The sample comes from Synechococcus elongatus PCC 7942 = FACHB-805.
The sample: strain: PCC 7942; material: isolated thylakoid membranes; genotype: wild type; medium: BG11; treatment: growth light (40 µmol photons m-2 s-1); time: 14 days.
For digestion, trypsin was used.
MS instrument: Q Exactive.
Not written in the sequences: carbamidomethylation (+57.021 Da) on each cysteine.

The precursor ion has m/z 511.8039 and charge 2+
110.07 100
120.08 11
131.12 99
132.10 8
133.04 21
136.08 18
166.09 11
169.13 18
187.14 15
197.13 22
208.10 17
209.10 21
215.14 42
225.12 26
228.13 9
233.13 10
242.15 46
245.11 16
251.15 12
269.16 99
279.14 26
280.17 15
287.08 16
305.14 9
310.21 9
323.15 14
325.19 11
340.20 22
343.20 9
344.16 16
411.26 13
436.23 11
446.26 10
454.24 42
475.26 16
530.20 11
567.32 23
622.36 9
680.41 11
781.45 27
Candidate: IQTLINAHL
How sure: 0.99
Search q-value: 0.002; Observed mass: 1021.593 Da; Order not fixed by the main ion series: I1-Q2
Marked peaks:
110.07 100 imm H
120.08 11 ?
131.12 99 ?
132.10 8 y1
133.04 21 ?
136.08 18 ?
166.09 11 ?
169.13 18 ?
187.14 15 int TL-CO
197.13 22 int TL-H2O
208.10 17 ?
209.10 21 int AH
215.14 42 int TL
225.12 26 b2-NH3
228.13 9 int IN
233.13 10 ?
242.15 46 b2
245.11 16 ?
251.15 12 y2-H2O
269.16 99 y2
279.14 26 ?
280.17 15 ?
287.08 16 ?
305.14 9 ?
310.21 9 ?
323.15 14 int NAH
325.19 11 b3-H2O
340.20 22 y3
343.20 9 b3
344.16 16 ?
411.26 13 ?
436.23 11 y4-H2O
446.26 10 b8²⁺
454.24 42 y4
475.26 16 ?
530.20 11 ?
567.32 23 y5
622.36 9 ?
680.41 11 y6
781.45 27 y7